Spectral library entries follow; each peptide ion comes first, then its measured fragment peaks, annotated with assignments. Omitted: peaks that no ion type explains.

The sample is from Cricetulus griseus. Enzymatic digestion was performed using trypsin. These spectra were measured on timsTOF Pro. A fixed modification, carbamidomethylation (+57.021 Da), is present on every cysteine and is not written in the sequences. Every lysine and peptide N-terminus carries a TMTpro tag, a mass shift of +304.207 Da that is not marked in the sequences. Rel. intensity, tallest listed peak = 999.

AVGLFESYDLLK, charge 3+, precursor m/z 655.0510
-----
- 120.0820  999 <imm F>
- 136.0770  420 <imm Y>
- 451.3190  165 <y(1)>
- 475.3190  62 <b(2)>
- 504.3520  50 <a(3)>
- 532.3380  305 <b(3)>
- 564.3980  139 <y(2)>
- 617.4320  94 <a(4)>
- 645.4220  560 <b(4)>
- 677.4880  38 <y(3)>
- 792.5040  152 <b(5)>
-----
Assignment confidence: secure, 99%

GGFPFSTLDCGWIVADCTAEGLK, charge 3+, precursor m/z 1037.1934
-----
- 159.0930  999 <imm W>
- 451.3150  297 <y(1)>
- 566.3230  528 <b(3)>
- 621.4220  640 <y(3)>
- 634.8360  128 <y(9)^2+>
- 663.3700  126 <b(4)>
- 740.8970  178 <y(11)^2+>
- 750.4660  160 <y(4)>
- 810.4390  302 <b(5)>
- 922.5490  143 <y(6)>
- 980.5060  198 <b(7)-18>
- 998.5460  172 <b(7)>
- 1082.5800  193 <y(7)>
- 1111.5930  115 <b(8)>
- 1197.6260  145 <y(8)>
- 1268.6420  146 <y(9)>
-----
Assignment confidence: secure, 99%